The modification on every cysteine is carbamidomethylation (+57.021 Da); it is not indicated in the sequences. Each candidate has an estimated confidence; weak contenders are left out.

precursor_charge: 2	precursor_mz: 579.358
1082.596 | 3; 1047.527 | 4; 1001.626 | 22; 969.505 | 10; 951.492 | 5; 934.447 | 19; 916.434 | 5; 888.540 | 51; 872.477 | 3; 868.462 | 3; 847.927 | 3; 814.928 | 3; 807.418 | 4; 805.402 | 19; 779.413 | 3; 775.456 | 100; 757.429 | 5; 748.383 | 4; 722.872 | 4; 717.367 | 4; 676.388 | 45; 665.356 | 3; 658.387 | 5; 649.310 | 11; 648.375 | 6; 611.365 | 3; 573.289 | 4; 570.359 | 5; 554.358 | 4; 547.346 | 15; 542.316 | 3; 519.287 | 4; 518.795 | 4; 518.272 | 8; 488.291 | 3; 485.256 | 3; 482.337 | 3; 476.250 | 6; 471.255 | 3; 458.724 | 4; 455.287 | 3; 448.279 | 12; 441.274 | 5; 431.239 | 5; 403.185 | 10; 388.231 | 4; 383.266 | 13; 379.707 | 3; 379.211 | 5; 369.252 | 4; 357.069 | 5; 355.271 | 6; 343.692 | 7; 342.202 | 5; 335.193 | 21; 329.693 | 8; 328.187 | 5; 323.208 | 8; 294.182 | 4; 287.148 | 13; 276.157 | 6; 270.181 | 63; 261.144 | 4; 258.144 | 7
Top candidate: GVLLVEVLTSK - 0.99
PTMs: none | Formula: C53H96N12O16 | Calculated mass: 1156.7067 Da | Explained intensity: 60% | Cleavages seen: 7 of 10 | Taxon: Myxococcus xanthus | Observed mass: 1156.701 Da | Cleavage: one end was not made by the enzyme | Order not fixed by the main ion series: G1-V2, T9-K11
Assigned peaks:
| m/z | ion |
|---|---|
| 270.181 | b3 |
| 328.187 | int. VEV |
| 329.693 | y6-H2O²⁺ |
| 335.193 | y3 |
| 342.202 | int. LVE |
| 355.271 | a4 |
| 383.266 | b4 |
| 388.231 | y7²⁺ |
| 441.274 | int. LVEV |
| 448.279 | y4 |
| 455.287 | int. LLVE |
| 482.337 | b5 |
| 547.346 | y5 |
| 570.359 | prec-H2O²⁺ |
| 676.388 | y6 |
| 775.456 | y7 |
| 888.540 | y8 |
| 1001.626 | y9 |

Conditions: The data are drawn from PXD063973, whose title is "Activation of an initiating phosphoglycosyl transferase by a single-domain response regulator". Biological source: Myxococcus xanthus DK 1622. Recorded for this sample: strain: DK1622 background; material: cells. Proteolytic enzyme: trypsin. Instrument = Orbitrap Exploris 480; fragmentation = HCD.